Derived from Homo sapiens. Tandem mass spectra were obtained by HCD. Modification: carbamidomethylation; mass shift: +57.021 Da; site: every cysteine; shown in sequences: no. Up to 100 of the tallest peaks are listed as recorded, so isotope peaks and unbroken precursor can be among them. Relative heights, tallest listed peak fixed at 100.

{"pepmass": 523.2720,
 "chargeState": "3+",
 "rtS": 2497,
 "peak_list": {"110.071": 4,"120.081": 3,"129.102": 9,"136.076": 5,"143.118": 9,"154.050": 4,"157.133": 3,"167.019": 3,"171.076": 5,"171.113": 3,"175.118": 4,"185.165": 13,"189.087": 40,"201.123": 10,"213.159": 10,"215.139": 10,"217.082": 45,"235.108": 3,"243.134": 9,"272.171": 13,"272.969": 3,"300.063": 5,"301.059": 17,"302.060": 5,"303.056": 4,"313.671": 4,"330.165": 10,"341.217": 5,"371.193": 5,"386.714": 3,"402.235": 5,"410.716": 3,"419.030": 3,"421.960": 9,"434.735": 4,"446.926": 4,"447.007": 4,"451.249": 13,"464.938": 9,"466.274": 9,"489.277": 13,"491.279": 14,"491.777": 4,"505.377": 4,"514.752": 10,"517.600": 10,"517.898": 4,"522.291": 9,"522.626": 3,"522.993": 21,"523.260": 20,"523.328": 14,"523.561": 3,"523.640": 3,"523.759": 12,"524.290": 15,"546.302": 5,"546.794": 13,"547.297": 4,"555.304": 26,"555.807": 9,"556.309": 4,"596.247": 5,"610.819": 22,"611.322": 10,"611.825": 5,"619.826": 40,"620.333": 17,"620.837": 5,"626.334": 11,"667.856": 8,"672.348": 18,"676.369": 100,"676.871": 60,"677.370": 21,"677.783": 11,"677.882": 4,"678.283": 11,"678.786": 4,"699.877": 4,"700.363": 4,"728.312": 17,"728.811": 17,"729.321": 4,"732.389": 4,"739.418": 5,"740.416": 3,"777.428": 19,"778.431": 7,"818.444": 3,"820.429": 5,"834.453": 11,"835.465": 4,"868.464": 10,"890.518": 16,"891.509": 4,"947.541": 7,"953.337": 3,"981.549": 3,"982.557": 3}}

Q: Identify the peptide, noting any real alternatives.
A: SELEQIELHNSIR
P(correct): 99%
Also possible: none in contention

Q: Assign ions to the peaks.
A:
110.071 imm. H
175.118 y1
189.087 a2
201.123 int. SI
215.139 int. EL-CO
217.082 b2
243.134 int. EL
313.671 y5 2+
330.165 b3
371.193 int. LEQ
434.735 y7 2+
451.249 y11 3+
489.277 y4
491.279 y8 2+
491.777 y8 2+ iso1
517.600 precursor-NH3 3+
546.302 y9-H2O 2+
546.794 y9-NH3 2+
547.297 y9-NH3 2+ iso1
555.304 y9 2+
555.807 y9 2+ iso1
556.309 y9 2+ iso2
610.819 y10-H2O 2+
611.322 y10-H2O 2+ iso1
611.825 y10-H2O 2+ iso2
619.826 y10 2+
620.333 y10 2+ iso1
620.837 y10 2+ iso2
626.334 y5
667.856 y11-NH3 2+
676.369 y11 2+
676.871 y11 2+ iso1
677.370 y11 2+ iso2
739.418 y6
740.416 y6 iso1
868.464 y7
981.549 y8
982.557 y8 iso1